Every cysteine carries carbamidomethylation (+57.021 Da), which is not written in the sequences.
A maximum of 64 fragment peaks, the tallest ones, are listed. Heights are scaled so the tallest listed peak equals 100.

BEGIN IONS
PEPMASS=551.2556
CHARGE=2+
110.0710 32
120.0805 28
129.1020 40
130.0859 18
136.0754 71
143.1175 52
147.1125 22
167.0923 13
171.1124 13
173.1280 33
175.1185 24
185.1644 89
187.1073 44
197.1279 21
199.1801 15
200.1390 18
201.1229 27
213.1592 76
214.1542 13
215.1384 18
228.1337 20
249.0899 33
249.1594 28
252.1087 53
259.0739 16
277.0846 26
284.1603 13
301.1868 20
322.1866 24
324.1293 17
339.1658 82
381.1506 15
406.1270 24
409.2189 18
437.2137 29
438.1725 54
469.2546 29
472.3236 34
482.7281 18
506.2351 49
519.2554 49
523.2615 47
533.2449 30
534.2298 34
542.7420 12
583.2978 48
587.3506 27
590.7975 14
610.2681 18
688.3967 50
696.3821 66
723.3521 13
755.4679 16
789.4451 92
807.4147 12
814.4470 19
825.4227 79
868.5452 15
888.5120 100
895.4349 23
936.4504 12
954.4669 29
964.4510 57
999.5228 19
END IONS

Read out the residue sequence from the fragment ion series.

Given a precursor m/z of 551.2556 and a charge of 2+, the neutral mass equals 1100.497 Da.

From a start of water plus a proton (19.018), the y ions read from the C-terminal end:
y1 175.1185: +156.1007 = R
y2 322.1866: +147.0681 = F
y3 469.2546: +147.0680 = F
y4 583.2978: +114.0432 = N
y5 696.3821: +113.0843 = L/I
y6 825.4227: +129.0406 = E
y7 954.4669: +129.0442 = E
Final y -> MH+: 147.04 = M(+15.99)

b series, N-terminal residue first, counted from a proton (1.007):
b2 277.0846: +276.0773 = a gap consistent with E + M(+15.99)
b3 406.1270: +129.0424 = E

The peptide in the match is M(ox)EELNFFR, at 1100.496 Da by calculation. These steps cannot tell L from I.

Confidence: 99%
Labelled peaks:
y6: 825.4227
y5: 696.3821
prec-CH4SO^2: 519.2554
y4: 583.2978
a2: 249.0899
y3: 469.2546
y7: 954.4669
F immonium: 120.0805
b2: 277.0846
b3: 406.1270
y2: 322.1866
y1: 175.1185
b2-H2O: 259.0739
y6-H2O: 807.4147
prec-NH3^2: 542.7420
y7-H2O: 936.4504